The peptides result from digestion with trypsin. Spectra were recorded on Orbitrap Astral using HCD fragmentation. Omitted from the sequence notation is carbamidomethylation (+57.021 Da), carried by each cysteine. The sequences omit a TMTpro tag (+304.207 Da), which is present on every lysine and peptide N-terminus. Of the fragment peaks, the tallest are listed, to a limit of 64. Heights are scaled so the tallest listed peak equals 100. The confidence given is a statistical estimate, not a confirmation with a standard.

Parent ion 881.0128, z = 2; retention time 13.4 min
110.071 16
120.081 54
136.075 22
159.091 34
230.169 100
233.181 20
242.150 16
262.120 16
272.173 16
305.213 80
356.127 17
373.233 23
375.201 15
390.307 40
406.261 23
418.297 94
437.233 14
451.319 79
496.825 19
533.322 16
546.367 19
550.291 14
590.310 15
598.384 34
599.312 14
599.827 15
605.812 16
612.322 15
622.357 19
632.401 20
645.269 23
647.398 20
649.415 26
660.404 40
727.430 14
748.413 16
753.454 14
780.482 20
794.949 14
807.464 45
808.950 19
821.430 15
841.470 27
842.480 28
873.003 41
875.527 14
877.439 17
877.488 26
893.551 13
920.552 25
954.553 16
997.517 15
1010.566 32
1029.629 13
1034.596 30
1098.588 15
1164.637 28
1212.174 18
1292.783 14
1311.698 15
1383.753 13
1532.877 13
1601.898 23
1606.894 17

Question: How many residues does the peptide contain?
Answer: Length: 9 residues.

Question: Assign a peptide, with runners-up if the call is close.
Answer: IQNFLNEFK
Assignment confidence: confident, 99%

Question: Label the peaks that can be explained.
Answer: imm. F at 120.081, whole tag at 305.213, int. NFL at 375.201, a1 at 390.307, b1 at 418.297, y1 at 451.319, y2 at 598.384, y7-NH3^2+ at 599.827, a3 at 632.401, b3 at 660.404, y3 at 727.430, b4 at 807.464, y4 at 841.470, y4 M+1 at 842.480, b5 at 920.552, y5 at 954.553, b6 at 1034.596